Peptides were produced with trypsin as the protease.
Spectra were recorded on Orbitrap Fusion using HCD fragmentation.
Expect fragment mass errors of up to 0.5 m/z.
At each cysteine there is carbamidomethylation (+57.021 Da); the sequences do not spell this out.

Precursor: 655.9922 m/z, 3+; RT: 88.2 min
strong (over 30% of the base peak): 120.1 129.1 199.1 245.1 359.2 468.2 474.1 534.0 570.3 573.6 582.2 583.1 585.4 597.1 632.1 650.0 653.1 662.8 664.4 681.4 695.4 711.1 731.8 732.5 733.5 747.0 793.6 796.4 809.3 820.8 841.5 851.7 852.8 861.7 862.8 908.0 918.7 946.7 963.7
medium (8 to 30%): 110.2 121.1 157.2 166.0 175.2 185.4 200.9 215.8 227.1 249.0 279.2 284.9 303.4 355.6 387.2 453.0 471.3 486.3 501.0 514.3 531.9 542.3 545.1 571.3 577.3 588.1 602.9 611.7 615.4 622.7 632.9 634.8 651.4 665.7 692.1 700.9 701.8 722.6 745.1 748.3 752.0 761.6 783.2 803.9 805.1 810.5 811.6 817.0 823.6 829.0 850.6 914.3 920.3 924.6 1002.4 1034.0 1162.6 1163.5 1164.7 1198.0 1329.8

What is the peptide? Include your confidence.
#1 EDLFTVVSEHFVTDTAR - 99%

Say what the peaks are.
110.2 → immonium H
120.1 → immonium F
157.2 → y_1-H2O
175.2 → y_1
227.1 → b_2-H2O
245.1 → b_2
359.2 → y_9^3
474.1 → y_8^2
582.2 → y_10^2
650.0 → parent-H2O^3
653.1 → b_11^2
731.8 → y_13^2
805.1 → y_14^2
809.3 → y_7
861.7 → y_15^2
1162.6 → y_10

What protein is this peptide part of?
Molybdopterin oxidoreductase family protein (KEC54_10580, A0AAX3WN10), residues 420 to 436 (shared; other genes: 2).

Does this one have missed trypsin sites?
Zero.

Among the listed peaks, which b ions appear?
b2 and b11.